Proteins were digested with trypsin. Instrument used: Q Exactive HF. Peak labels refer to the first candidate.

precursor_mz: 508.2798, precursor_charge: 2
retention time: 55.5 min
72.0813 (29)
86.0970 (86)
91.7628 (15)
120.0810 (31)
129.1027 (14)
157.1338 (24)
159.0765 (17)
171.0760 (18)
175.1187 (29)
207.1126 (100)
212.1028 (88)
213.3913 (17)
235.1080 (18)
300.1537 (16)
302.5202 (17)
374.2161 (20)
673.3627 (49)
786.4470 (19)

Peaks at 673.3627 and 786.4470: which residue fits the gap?
The step is 113.0843; leucine or isoleucine (L/I) has residue mass 113.0841 and matches it.

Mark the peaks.
175.1187 y1 +R, 374.2161 y4 +AAG, 673.3627 y7 +DAL, 786.4470 y8 +L, 159.0765 b2 +AS, 212.1028 b3-H2O, 300.1537 internal ALD, 86.0970 imm(L/I)

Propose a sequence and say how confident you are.
ASALDALAAGR
Certainty: almost certain
Not ruled out: nothing close

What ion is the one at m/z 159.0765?
mz=159.0765; ion=b2; description=the first 2 residues (AS), charge 1+

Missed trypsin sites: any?
None were missed.